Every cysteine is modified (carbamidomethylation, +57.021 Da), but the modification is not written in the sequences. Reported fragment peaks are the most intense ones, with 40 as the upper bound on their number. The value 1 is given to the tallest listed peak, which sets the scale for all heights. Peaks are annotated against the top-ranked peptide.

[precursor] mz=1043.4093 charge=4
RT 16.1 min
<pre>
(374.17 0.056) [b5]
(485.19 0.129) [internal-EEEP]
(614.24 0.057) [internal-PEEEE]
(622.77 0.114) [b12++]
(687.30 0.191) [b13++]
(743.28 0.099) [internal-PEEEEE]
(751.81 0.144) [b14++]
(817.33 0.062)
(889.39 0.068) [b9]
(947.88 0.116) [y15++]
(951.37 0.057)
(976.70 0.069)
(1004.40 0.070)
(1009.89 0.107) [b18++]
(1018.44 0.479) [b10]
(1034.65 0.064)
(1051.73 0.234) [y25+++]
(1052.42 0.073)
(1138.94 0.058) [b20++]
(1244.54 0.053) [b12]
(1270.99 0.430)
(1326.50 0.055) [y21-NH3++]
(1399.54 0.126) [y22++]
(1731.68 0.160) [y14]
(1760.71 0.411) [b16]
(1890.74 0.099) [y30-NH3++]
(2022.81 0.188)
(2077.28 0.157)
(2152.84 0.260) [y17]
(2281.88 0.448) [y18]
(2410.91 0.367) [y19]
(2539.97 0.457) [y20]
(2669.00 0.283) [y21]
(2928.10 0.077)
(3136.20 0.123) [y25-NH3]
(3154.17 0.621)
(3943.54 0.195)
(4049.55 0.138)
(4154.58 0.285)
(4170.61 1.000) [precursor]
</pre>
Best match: SAAGSEKEEEPEEEEEEEEEYDEEEEEEDDDRPPK - 0.90
PTMs: none | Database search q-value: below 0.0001 | Protein: Transcription elongation factor SPT5 (Supt5h, O55201) | Observed mass: 4169.608 Da | Order taken from the database: S1-S5, E6-E9, P11-E12, D22-K35

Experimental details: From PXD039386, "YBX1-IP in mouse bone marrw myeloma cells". The sample analysed here came from Mus musculus. Experimental condition: material: bone marrow myeloma cells; treatment: immunoprecipitation with anti-YBX1 antibody; extract: YBX1 immunoprecipitate, in-gel trypsin digest. Protein cleavage by trypsin. Measured on Q Exactive HF (CID).